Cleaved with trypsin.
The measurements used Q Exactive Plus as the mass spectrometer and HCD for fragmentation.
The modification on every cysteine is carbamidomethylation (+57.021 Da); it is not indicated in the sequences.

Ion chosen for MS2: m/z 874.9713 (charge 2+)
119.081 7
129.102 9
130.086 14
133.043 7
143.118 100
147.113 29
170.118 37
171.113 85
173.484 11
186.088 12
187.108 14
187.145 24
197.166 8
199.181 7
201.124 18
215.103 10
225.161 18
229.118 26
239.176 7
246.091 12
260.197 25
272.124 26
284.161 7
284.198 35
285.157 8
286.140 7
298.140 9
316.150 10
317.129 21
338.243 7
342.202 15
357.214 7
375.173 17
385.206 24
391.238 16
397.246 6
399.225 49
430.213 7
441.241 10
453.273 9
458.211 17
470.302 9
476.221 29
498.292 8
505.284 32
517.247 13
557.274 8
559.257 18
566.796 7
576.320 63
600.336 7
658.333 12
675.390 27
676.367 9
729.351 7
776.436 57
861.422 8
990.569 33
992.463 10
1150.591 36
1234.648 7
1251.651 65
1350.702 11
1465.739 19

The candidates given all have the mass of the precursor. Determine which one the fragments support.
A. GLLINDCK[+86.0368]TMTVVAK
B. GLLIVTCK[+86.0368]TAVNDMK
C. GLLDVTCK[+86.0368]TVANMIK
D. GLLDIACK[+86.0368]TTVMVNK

The answer is C, GLLDVTCK[+86.0368]TVANMIK. In terms of matched b and y ions, the counts are 4 for A, 4 for B, 16 for C and 6 for D.

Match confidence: 90%
Fragment annotation:
129.102	y1-H2O
130.086	y1-NH3
133.043	imm(C(cam))
143.118	a2
147.113	y1
171.113	b2
186.088	AN internal
187.108	DV-CO internal
201.124	VT internal
215.103	DV internal
229.118	LD internal
246.091	NM internal
260.197	y2
284.198	b3
285.157	VAN internal
298.140	DVT-H2O internal
316.150	DVT internal
317.129	ANM internal
342.202	LLD internal
375.173	CK[+86.0368] internal
391.238	y3
399.225	b4
430.213	ANMI internal
458.211	TCK[+86.0368]-H2O internal
470.302	a5
476.221	TCK[+86.0368] internal
498.292	b5
505.284	y4
566.796	y9-H2O(2+)
576.320	y5
675.390	y6
776.436	y7
990.569	y8
1150.591	y9
1251.651	y10
1350.702	y11
1465.739	y12